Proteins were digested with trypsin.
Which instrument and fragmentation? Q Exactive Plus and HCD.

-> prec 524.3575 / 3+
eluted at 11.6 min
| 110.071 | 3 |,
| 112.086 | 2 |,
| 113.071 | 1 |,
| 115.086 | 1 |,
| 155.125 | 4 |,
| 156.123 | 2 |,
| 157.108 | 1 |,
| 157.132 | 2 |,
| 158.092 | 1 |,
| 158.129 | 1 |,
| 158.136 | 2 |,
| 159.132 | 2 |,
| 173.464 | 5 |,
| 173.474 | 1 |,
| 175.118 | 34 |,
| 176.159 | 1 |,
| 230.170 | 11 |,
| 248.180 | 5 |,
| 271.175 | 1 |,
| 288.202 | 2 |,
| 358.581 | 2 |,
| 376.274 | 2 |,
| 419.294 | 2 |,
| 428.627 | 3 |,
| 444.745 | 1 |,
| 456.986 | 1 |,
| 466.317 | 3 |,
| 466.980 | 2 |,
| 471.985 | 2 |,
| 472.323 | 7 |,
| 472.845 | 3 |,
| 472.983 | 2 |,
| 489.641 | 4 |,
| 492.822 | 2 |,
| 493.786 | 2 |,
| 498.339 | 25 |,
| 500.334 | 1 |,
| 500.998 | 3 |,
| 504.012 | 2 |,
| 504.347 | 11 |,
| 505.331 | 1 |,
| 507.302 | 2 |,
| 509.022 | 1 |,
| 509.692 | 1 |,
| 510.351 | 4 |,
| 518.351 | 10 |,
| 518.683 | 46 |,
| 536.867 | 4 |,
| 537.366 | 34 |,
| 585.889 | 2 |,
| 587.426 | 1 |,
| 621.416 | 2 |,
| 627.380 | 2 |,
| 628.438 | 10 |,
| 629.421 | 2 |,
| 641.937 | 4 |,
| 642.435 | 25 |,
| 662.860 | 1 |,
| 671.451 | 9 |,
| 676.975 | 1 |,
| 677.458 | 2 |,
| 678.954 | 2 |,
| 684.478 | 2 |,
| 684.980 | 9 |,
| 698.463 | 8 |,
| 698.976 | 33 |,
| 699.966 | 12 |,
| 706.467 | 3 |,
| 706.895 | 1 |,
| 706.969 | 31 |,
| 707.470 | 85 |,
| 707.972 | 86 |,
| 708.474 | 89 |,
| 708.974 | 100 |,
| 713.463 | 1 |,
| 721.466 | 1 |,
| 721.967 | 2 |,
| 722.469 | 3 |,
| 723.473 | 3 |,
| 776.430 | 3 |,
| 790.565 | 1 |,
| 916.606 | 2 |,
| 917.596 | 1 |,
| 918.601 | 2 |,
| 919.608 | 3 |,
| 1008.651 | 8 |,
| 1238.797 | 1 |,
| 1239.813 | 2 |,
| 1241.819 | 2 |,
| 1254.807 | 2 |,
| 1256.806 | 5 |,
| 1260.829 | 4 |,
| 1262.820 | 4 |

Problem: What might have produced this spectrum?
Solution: [+229.1629]-K[+229.1629]K[+229.1629]EPLLR (99%)

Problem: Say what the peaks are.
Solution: 112.086 Imm-R-NH3, 157.108 y1-H2O, 158.092 y1-NH3, 175.118 y1, 230.170 tag ion, 271.175 y2-NH3, 288.202 y2, 472.845 b2(2+), 492.822 y6(2+), 498.339 y4, 518.351 precursor-H2O(3+), 518.683 precursor-NH3(3+), 537.366 b3(2+), 585.889 b4(2+), 587.426 b1, 627.380 y5, 642.435 b5(2+), 698.976 b6(2+)

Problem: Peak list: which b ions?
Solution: b1, b2, b3, b4, b5 and b6.